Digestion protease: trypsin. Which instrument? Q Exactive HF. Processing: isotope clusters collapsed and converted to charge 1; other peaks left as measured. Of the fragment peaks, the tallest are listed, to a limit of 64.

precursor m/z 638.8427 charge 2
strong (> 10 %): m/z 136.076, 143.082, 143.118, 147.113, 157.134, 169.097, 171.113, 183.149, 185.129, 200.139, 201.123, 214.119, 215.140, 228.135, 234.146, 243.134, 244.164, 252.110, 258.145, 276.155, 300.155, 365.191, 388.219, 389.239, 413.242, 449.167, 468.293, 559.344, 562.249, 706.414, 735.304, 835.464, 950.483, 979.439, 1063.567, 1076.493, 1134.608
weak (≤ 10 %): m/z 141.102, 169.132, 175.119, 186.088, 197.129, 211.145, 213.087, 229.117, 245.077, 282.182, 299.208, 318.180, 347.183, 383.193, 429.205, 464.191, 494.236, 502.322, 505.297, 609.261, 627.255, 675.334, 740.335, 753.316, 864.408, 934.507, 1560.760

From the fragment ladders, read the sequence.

Precursor m/z = 638.8427, charge = 2+, neutral mass = 1275.671 Da.

Start at 19.018 (water plus a proton) and follow the y series from the C-terminus:
y1 147.113: +128.095 = K
y2 276.155: +129.042 = E
y3 389.239: +113.084 = L/I
y4 502.322: +113.083 = L/I
y5 559.344: +57.022 = G
y6 706.414: +147.070 = F
y7 835.464: +129.050 = E
y8 950.483: +115.019 = D
y9 1063.567: +113.084 = L/I
y10 1134.608: +71.041 = A
What is left from the last y ion to MH+: 142.07 = perhaps A + A

Stepping through the b ions from the N-terminus, beginning from a proton (1.007):
b2 143.082: +142.075 = perhaps A + A
b3 214.119: +71.037 = A

So far the sequence reads (142.075 Da)ALDEFGLLEK, with masses in place of the unread parts. Leu and Ile weigh the same, so both are written L.

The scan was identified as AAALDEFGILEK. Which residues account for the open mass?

AA weighs 142.074, for the gap of 142.075.
Its calculated mass is 1275.671 Da, and the precursor gives 1275.671.

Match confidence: 99%
Marked peaks: 950.483: y_8+; 214.119: b_3+; 143.082: b_2+; 157.134: int AL-CO; 389.239: y_3+; 706.414: y_6+; 1063.567: y_9+; 835.464: y_7+; 559.344: y_5+; 1134.608: y_10+; 147.113: y_1+; 185.129: int AL; 143.118: int GI-CO; 300.155: int ALD; 243.134: int LE; 201.123: int LD-CO; 215.140: int LE-CO; 258.145: y_2-H2O+; 171.113: int GI; 276.155: y_2+; 449.167: int DEFG; 413.242: int GILE; 229.117: int LD; 245.077: int DE; 318.180: int FGI; 502.322: y_4+